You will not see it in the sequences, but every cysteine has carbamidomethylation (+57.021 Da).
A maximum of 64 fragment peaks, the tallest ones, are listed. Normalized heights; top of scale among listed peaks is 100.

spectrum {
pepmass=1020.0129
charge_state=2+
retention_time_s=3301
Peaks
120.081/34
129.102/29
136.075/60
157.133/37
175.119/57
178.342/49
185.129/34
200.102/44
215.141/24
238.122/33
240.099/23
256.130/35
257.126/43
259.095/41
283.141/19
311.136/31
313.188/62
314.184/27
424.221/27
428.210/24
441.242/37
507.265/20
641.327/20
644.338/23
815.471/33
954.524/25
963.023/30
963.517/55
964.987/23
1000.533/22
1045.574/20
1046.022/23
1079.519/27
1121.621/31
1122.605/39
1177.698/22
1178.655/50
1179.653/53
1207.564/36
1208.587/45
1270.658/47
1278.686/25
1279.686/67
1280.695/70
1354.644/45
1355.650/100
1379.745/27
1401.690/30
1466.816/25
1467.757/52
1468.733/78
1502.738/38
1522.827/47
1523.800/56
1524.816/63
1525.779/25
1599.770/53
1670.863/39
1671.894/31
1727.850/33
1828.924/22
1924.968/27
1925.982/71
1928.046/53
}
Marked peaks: [(175.119, "y1 +R"), (1079.519, "y8"), (1207.564, "y9 +Q"), (1354.644, "y10 +F"), (1467.757, "y11 +L"), (185.129, "b2 +AI"), (313.188, "b3 +Q"), (441.242, "b4 +Q"), (424.221, "b4-NH3"), (157.133, "a2"), (120.081, "imm(F)")]
Candidates: {"AIQQMLFQNQEFSWLR": 0.99}
Chemical formula: C93H139N25O25S
Theoretical neutral mass: 2038.0095 Da
Precursor error: +0.9 ppm
Matched intensity: 18%
Source protein: Sodium-coupled neutral amino acid transporter 3 (Slc38a3, Q9DCP2)
Location: 392-407
Stretches of unproven order: A1-I2, N9-L15

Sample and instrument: The sample comes from Mus musculus. Conditions of this sample: material: liver; extract: carbamyl-lysine peptide immunoenrichment. The enzyme used for digestion was trypsin. Acquisition details: instrument Orbitrap Fusion Lumos, fragmentation HCD.